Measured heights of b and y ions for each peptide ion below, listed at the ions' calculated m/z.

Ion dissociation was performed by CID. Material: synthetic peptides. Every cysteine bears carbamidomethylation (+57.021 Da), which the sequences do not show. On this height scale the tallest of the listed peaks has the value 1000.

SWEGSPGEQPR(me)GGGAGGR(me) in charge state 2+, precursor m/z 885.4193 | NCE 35
x=274.119 y=40 b2
x=303.178 y=10 y3
x=374.215 y=10 y4
x=403.161 y=10 b3
x=406.728 y=40 y9(2+)
x=431.236 y=20 y5
x=460.183 y=10 b4
x=470.757 y=330 y10(2+)
x=488.258 y=60 y6
x=535.279 y=40 y11(2+)
x=545.279 y=320 y7
x=547.215 y=20 b5
x=563.789 y=10 y12(2+)
x=612.316 y=190 y13(2+)
x=641.794 y=30 b12(2+)
x=655.832 y=70 y14(2+)
x=684.342 y=1000 y15(2+)
x=698.816 y=20 b14(2+)
x=715.396 y=20 y8
x=734.334 y=10 b15(2+)
x=748.864 y=90 y16(2+)
x=812.449 y=110 y9
x=830.332 y=60 b8
x=841.903 y=50 y17(2+)
x=940.507 y=120 y10
x=958.390 y=30 b9
x=1223.624 y=20 y13
x=1225.560 y=70 b11
x=1282.581 y=30 b12
x=1339.603 y=20 b13
x=1396.624 y=10 b14
x=1467.661 y=20 b15
x=1524.683 y=10 b16
x=1581.704 y=80 b17

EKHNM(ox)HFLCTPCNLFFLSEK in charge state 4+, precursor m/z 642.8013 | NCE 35
x=312.174 y=10 y5(2+)
x=363.187 y=40 y3
x=385.708 y=50 y6(2+)
x=442.250 y=20 y7(2+)
x=470.708 y=10 b7(2+)
x=476.271 y=60 y4
x=499.271 y=10 y8(2+)
x=509.247 y=10 b4
x=524.557 y=30 b12(3+)
x=562.571 y=170 b13(3+)
x=579.287 y=10 y9(2+)
x=600.266 y=1000 b14(3+)
x=607.266 y=30 b9(2+)
x=623.340 y=220 y5
x=627.813 y=30 y10(2+)
x=649.288 y=20 b15(3+)
x=657.790 y=50 b10(2+)
x=698.311 y=60 b16(3+)
x=736.006 y=110 b17(3+)
x=765.017 y=30 b18(3+)
x=770.408 y=440 y6
x=771.020 y=180 y18(3+)
x=786.331 y=40 b12(2+)
x=808.031 y=20 b19(3+)
x=843.353 y=220 b13(2+)
x=883.492 y=30 y7
x=899.895 y=170 b14(2+)
x=973.429 y=20 b15(2+)
x=997.535 y=30 y8
x=1046.963 y=10 b16(2+)

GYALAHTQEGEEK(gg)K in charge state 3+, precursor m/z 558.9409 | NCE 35
x=221.092 y=80 b2
x=292.129 y=80 b3
x=352.682 y=10 y5(2+)
x=389.251 y=30 y2
x=405.213 y=20 b4
x=486.233 y=30 b9(2+)
x=514.743 y=10 b10(2+)
x=518.293 y=30 y3
x=531.757 y=10 y8(2+)
x=579.265 y=10 b11(2+)
x=600.286 y=40 y9(2+)
x=635.805 y=250 y10(2+)
x=643.786 y=20 b12(2+)
x=647.336 y=10 y4
x=692.347 y=190 y11(2+)
x=704.357 y=60 y5
x=727.865 y=1000 y12(2+)
x=833.400 y=20 y6
x=842.416 y=10 b8

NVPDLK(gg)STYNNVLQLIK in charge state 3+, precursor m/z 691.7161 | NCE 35
x=214.119 y=20 b2
x=614.424 y=20 y5
x=930.515 y=1000 y15(2+)
x=964.018 y=20 b16(2+)

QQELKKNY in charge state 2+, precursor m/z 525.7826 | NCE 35
x=182.081 y=83 y1
x=257.124 y=153 b2
x=276.661 y=28 y4(2+)
x=296.124 y=194 y2
x=333.203 y=28 y5(2+)
x=378.224 y=69 b6(2+)
x=386.167 y=97 b3
x=397.724 y=69 y6(2+)
x=424.219 y=319 y3
x=435.246 y=1000 b7(2+)
x=461.753 y=97 y7(2+)
x=499.251 y=417 b4
x=552.314 y=208 y4
x=627.346 y=125 b5
x=665.398 y=236 y5
x=755.441 y=111 b6
x=794.441 y=278 y6
x=869.484 y=69 b7
x=922.499 y=42 y7

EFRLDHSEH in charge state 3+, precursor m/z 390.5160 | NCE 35
x=156.077 y=190 y1
x=186.579 y=20 y3(2+)
x=255.109 y=480 y4(2+)
x=273.655 y=20 b4(2+)
x=277.118 y=20 b2
x=285.119 y=80 y2
x=312.622 y=170 y5(2+)
x=369.164 y=150 y6(2+)
x=372.151 y=1000 y3
x=399.698 y=200 b6(2+)
x=433.219 y=290 b3
x=443.214 y=180 b7(2+)
x=507.736 y=430 b8(2+)
x=509.210 y=230 y4
x=520.749 y=20 y8(2+)
x=546.303 y=220 b4
x=624.237 y=100 y5
x=661.330 y=380 b5
x=798.389 y=10 b6

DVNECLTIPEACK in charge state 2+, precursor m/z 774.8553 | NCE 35
x=307.143 y=10 y2
x=378.181 y=30 y3
x=458.188 y=20 b4
x=604.276 y=1000 y5
x=618.219 y=20 b5
x=667.808 y=60 y11(2+)
x=717.360 y=100 y6
x=731.303 y=70 b6
x=818.408 y=110 y7
x=832.351 y=60 b7
x=931.492 y=40 y8
x=945.435 y=290 b8
x=1091.522 y=50 y9
x=1220.565 y=10 y10

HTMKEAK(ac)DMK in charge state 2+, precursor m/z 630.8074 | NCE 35
x=239.114 y=430 b2
x=278.153 y=740 y2
x=317.665 y=50 y5(2+)
x=370.154 y=70 b3
x=393.180 y=100 y3
x=434.721 y=10 b7(2+)
x=446.234 y=70 y7(2+)
x=492.234 y=110 b8(2+)
x=498.249 y=100 b4
x=511.754 y=60 y8(2+)
x=557.755 y=230 b9(2+)
x=562.278 y=620 y9(2+)
x=563.286 y=230 y4
x=627.292 y=10 b5
x=698.329 y=40 b6
x=763.365 y=310 y6
x=868.435 y=140 b7
x=891.460 y=210 y7
x=983.461 y=1000 b8
x=1022.501 y=590 y8
x=1114.502 y=190 b9
x=1123.549 y=180 y9

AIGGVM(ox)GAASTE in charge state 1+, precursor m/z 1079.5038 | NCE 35
x=407.177 y=10 y4
x=478.214 y=30 y5
x=535.236 y=60 y6
x=545.275 y=130 b6
x=602.297 y=70 b7
x=673.334 y=470 b8
x=682.271 y=400 y7
x=744.371 y=1000 b9
x=781.340 y=50 y8
x=831.403 y=550 b10
x=838.361 y=110 y9
x=895.383 y=970 y10
x=932.451 y=410 b11
x=1008.467 y=40 y11

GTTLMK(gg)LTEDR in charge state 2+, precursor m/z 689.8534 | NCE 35
x=260.124 y=20 b3
x=290.146 y=180 y2
x=373.208 y=60 b4
x=373.697 y=20 b6(2+)
x=419.188 y=260 y3
x=438.233 y=20 y6(2+)
x=503.753 y=120 y7(2+)
x=504.249 y=100 b5
x=520.236 y=510 y4
x=545.284 y=20 b9(2+)
x=560.295 y=190 y8(2+)
x=602.798 y=30 b10(2+)
x=610.819 y=240 y9(2+)
x=633.320 y=1000 y5
x=661.343 y=210 y10(2+)
x=746.387 y=250 b6
x=859.471 y=260 b7
x=875.458 y=480 y6
x=960.518 y=180 b8
x=1006.499 y=340 y7
x=1089.561 y=160 b9
x=1119.583 y=90 y8
x=1204.588 y=90 b10
x=1220.630 y=10 y9

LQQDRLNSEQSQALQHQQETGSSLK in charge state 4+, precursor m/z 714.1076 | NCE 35
x=242.150 y=121 b2
x=434.735 y=61 b7(2+)
x=478.251 y=30 b8(2+)
x=491.282 y=30 y5
x=542.773 y=91 b9(2+)
x=547.945 y=30 y15(3+)
x=557.778 y=151 y10(2+)
x=590.631 y=61 y16(3+)
x=592.330 y=91 y6
x=606.802 y=242 b10(2+)
x=621.807 y=61 y11(2+)
x=633.645 y=30 y17(3+)
x=641.337 y=121 b5
x=650.318 y=151 b11(2+)
x=662.656 y=91 y18(3+)
x=669.000 y=30 b17(3+)
x=678.349 y=424 y12(2+)
x=721.373 y=30 y7
x=738.365 y=30 y20(3+)
x=749.866 y=151 b13(2+)
x=754.421 y=91 b6
x=777.897 y=242 y14(2+)
x=788.383 y=30 b20(3+)
x=790.398 y=61 y21(3+)
x=806.408 y=61 b14(2+)
x=821.413 y=1000 y15(2+)
x=828.741 y=212 y22(3+)
x=849.431 y=61 y8
x=865.411 y=576 b23(3+)
x=868.464 y=182 b7
x=871.427 y=788 y23(3+)
x=885.442 y=576 y16(2+)
x=903.106 y=30 b24(3+)
x=914.113 y=30 y24(3+)
x=938.967 y=30 b16(2+)
x=949.964 y=121 y17(2+)
x=955.496 y=61 b8
x=977.490 y=61 y9
x=993.480 y=182 y18(2+)
x=1050.501 y=30 y19(2+)
x=1084.538 y=91 b9
x=1114.549 y=61 y10

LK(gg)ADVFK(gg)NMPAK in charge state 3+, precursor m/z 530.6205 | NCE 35
x=178.618 y=53 b2(2+)
x=218.150 y=70 y2
x=271.650 y=18 b4(2+)
x=315.203 y=1000 y3
x=356.229 y=193 b2
x=401.716 y=544 y6(2+)
x=427.266 y=158 b3
x=446.243 y=333 y4
x=475.250 y=825 y7(2+)
x=515.788 y=737 b7(2+)
x=524.784 y=544 y8(2+)
x=542.293 y=527 b4
x=560.286 y=930 y5
x=572.809 y=105 b8(2+)
x=582.297 y=53 y9(2+)
x=617.816 y=474 y10(2+)
x=638.329 y=737 b9(2+)
x=641.362 y=684 b5
x=686.856 y=140 b10(2+)
x=722.374 y=491 b11(2+)
x=738.885 y=333 y11(2+)
x=788.430 y=333 b6
x=802.424 y=316 y6
x=949.492 y=53 y7
x=1030.568 y=35 b7

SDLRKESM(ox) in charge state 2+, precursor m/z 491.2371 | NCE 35
x=166.053 y=20 y1
x=253.085 y=30 y2
x=390.208 y=1000 y6(2+)
x=408.714 y=20 b7(2+)
x=472.251 y=10 b4
x=510.223 y=10 y4
x=600.346 y=20 b5
x=729.389 y=30 b6
x=816.421 y=20 b7

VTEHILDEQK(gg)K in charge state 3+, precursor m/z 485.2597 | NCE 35
x=201.123 y=100 b2
x=259.158 y=10 y3(2+)
x=323.680 y=50 y4(2+)
x=347.200 y=40 b6(2+)
x=381.193 y=110 y5(2+)
x=389.251 y=120 y2
x=404.714 y=90 b7(2+)
x=437.735 y=70 y6(2+)
x=467.225 y=70 b4
x=469.235 y=70 b8(2+)
x=494.277 y=10 y7(2+)
x=517.309 y=110 y3
x=533.264 y=20 b9(2+)
x=562.807 y=120 y8(2+)
x=580.309 y=100 b5
x=627.328 y=680 y9(2+)
x=646.352 y=100 y4
x=654.333 y=70 b10(2+)
x=677.852 y=1000 y10(2+)
x=693.393 y=90 b6
x=761.379 y=160 y5
x=808.420 y=100 b7
x=874.463 y=20 y6
x=937.463 y=20 b8
x=987.547 y=10 y7